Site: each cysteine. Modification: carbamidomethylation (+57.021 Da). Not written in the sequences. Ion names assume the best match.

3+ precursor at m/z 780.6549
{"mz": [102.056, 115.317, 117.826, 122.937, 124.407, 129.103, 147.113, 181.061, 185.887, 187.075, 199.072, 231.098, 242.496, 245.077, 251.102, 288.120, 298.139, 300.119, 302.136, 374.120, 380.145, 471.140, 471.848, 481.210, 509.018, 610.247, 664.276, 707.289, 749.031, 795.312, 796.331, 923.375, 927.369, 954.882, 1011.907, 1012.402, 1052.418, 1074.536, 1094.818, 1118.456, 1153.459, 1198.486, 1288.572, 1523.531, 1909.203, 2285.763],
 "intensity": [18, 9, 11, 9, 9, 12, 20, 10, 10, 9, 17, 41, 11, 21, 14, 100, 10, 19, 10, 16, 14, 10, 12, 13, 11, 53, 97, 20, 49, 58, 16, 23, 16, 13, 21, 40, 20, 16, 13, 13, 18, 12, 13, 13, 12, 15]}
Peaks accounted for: 102.056 a1, 129.103 y1-H2O, 147.113 y1, 199.072 b2-H2O, 300.119 b3-H2O, 610.247 int. PPGNDE, 664.276 y6, 707.289 y12^2+, 795.312 y7, 923.375 y8, 927.369 b9, 954.882 y17-NH3^2+, 1011.907 y18^2+, 1012.402 y18^2+ isotope, 1052.418 y9, 1153.459 y10
Proposed sequence: ESTPPGNDEPYTEQMGNCGEK
Confidence: fairly confident, 90%
Mods: only the fixed ones
Elemental formula: C94H142N26O40S2
Monoisotopic mass: 2338.9318 Da
Matched intensity: 47%
Backbone bonds with an ion: 8 of 20
Protein: Calcium-activated chloride channel regulator 1 (CLCA1, A8K7I4)
Location: 108-128
Species: Homo sapiens
Residues the ladder does not order: E1-T3, P4-E9, P10-Y11, G16-E20

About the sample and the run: The material is from Homo sapiens. Experimental condition: material: colorectal tissue, microdissected cells (FFPE); clinical group: adenoma. Frag. method: HCD.